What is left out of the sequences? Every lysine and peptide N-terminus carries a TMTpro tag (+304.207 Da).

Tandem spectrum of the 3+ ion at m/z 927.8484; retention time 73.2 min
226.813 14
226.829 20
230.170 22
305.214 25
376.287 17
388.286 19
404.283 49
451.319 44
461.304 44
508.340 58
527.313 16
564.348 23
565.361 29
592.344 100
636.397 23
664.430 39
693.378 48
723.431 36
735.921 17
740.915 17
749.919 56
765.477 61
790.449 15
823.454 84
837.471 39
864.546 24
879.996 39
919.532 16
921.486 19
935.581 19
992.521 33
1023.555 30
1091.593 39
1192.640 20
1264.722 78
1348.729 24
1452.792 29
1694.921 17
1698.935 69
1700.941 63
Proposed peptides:
  SNKDGSSTIFLWNSANK (0.99)
Monoisotopic mass: 2780.5279 Da
Bonds covered: 10 of 16
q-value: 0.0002
Protein: Dipeptidyl anminopeptidase (Bd2519, Q6MK90)
Position in protein: 202-218
Organism: Bdellovibrio bacteriovorus
Measured neutral mass: 2780.523 Da
Matched peaks: y1 at 451.319, y2 at 565.361, y3 at 636.397, y4 at 723.431, y5 at 837.471, y6 at 1023.555, b4^2 at 527.313, b8^2 at 693.378, b9^2 at 749.919, b10^2 at 823.454, b11^2 at 879.996, b9-H2O^2 at 740.915, cleaved tag at 305.214
Probably co-isolated: VGMPTMAVTGVGK, charge 2, m/z 928.53; its peaks: b2 at 461.304, y2 at 508.340, b3 at 592.344, y4 at 664.430, y5 at 765.477, b5 at 790.449, y6 at 864.546, b6 at 921.486, y7 at 935.581, b7 at 992.521, b8 at 1091.593, b9 at 1192.640, y10 at 1264.722, b11 at 1348.729, y12 at 1452.792

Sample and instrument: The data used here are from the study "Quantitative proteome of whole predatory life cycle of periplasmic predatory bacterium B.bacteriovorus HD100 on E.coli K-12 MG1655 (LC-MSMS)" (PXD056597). The sample was sourced from Bdellovibrio bacteriovorus HD100. Recorded for this sample: strain: HD100 and K-12 MG1655; material: cell pellet; genotype: wild type; medium: Ca/HEPES buffer. Proteins were cut into peptides with trypsin. The mass spectrometer used for acquisition was Orbitrap Fusion Lumos.